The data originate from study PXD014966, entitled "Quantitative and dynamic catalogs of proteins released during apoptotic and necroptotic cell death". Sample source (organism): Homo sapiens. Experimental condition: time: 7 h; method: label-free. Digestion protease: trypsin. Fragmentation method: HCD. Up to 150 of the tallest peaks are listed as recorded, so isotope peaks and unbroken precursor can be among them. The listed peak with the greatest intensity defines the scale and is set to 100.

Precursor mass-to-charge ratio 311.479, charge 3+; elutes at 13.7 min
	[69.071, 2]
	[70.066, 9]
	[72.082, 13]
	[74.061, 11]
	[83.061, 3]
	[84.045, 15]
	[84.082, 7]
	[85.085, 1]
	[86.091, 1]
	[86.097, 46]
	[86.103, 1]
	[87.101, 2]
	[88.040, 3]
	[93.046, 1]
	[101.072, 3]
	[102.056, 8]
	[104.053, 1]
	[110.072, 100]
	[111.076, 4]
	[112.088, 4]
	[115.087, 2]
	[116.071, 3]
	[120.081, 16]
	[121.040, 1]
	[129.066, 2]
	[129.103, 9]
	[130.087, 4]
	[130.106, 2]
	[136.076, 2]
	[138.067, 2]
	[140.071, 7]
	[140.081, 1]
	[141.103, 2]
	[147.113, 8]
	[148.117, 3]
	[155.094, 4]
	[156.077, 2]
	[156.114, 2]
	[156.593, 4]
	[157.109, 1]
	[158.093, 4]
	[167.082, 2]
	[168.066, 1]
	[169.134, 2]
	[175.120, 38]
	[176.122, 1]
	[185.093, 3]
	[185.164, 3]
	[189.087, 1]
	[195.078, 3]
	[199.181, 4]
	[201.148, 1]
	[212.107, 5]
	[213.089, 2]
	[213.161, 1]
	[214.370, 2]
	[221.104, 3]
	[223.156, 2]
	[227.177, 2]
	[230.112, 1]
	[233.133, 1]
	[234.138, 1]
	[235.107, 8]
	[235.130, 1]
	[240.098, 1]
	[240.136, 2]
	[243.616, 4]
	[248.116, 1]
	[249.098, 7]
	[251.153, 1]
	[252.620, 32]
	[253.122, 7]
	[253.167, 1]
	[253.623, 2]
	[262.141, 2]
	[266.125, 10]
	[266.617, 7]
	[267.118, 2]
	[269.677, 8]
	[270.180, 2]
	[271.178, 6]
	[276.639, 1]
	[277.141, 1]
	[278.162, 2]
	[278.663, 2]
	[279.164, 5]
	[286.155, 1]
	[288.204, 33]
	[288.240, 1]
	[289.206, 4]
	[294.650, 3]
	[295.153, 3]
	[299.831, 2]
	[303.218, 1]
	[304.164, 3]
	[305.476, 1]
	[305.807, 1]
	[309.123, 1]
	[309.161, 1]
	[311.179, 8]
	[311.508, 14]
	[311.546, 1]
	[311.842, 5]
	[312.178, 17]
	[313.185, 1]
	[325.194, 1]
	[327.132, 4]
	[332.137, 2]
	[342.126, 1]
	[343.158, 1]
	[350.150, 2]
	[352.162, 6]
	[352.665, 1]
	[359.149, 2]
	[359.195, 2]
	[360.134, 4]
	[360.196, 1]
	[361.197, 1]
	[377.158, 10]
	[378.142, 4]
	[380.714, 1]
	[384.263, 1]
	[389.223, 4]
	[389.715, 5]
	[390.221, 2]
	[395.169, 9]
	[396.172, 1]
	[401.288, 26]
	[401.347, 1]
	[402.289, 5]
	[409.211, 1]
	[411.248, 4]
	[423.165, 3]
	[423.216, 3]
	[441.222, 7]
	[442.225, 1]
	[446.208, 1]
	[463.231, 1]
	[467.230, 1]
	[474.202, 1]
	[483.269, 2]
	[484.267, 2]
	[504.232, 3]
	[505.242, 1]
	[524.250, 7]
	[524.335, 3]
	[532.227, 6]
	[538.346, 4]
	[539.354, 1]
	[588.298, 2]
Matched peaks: imm T = 74.061; imm E-18 = 84.045; imm D = 88.040; a1 = 101.072; imm E = 102.056; imm H = 110.072; imm H+i = 111.076; imm R-17 = 112.088; imm F = 120.081; y2(2+) = 156.593; y1-18 = 157.109; y1-17 = 158.093; y1 = 175.120; y1+i = 176.122; b2-18 = 212.107; b2-17 = 213.089; b2 = 230.112; y4(2+) = 294.650; p-18(3+) = 305.476; p-18(3+)+i = 305.807; b3-18 = 327.132; y5-18(2+) = 343.158; y5(2+) = 352.162; y5(2+)+i = 352.665; y3-18 = 423.216; y3 = 441.222; y3+i = 442.225; b4-18 = 474.202; y4 = 588.298
Top hit: QTDFEHR 95%
Mods: none | Formula: C39H57N13O14 | Calculated monoisotopic mass: 931.4148 Da | Bonds covered: 5 of 6 | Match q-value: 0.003 | Neutral mass: 931.415 Da | Order not shown by the fragments: Q1-T2